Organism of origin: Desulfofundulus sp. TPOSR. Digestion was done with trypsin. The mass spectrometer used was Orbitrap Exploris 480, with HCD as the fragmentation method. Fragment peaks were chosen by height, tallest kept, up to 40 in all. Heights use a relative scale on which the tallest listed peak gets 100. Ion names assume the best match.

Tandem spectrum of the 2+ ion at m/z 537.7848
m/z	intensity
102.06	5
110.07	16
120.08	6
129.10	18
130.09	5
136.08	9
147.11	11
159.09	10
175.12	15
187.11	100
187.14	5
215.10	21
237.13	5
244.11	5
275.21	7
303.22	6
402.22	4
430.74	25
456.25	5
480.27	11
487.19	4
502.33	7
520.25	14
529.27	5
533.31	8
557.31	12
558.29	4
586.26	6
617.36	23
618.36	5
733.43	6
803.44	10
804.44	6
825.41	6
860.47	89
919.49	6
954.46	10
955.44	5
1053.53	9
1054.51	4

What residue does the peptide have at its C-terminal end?
The residue is lysine (K).

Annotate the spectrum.
129.10,y1-H2O
130.09,y1-NH3
147.11,y1
159.09,Imm-W
187.11,a2
215.10,b2
275.21,y2
402.22,y6^2+
430.74,y7^2+
480.27,y8^2+
487.19,internal GWDQ
529.27,precursor-NH3^2+
617.36,y5
803.44,y6
860.47,y7

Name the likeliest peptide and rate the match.
DVGWDQVKK (99%)
Probable co-eluting peptide: ERGITINTAHVEYETEKR (4+, m/z 537.28): y1 175.12, y2 303.22, y4 533.31, b5 557.31, y6 825.41, y7 954.46, y8 1053.53